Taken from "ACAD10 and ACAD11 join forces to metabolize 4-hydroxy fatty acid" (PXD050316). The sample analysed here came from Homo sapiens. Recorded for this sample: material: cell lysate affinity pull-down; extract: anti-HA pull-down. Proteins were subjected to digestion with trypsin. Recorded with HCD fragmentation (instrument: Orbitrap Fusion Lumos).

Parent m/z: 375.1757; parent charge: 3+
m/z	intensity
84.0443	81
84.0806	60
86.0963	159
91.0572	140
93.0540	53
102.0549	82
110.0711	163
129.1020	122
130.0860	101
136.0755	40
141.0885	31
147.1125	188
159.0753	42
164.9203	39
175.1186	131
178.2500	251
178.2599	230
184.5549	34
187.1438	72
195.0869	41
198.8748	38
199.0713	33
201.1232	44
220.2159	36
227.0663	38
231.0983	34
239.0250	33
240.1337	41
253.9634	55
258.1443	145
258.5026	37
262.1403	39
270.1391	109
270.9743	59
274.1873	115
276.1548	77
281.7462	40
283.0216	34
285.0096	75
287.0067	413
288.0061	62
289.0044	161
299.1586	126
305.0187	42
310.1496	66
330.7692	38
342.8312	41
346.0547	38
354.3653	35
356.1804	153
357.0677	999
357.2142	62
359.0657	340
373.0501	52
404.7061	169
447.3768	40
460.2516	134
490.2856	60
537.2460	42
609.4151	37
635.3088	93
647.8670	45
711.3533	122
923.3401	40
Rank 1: EDAPGGHGEVR
Certainty: 99%
Alternatives: none
Calculated monoisotopic mass: 1122.5054 Da | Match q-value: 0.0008 | Source protein: Acyl-CoA dehydrogenase family member 10 (ACAD10, Q6JQN1) | Position in protein: 878-888 | Order not shown by the fragments: E1-A3, G8-E9
Assigned peaks: imm E-H2O = 84.0443; a_1 = 102.0549; imm H = 110.0711; y_1 = 175.1186; b_2-H2O = 227.0663; y_8+++ = 270.1391; y_2 = 274.1873; y_5++ = 299.1586; y_7++ = 356.1804; y_8++ = 404.7061; y_4 = 460.2516; y_7 = 711.3533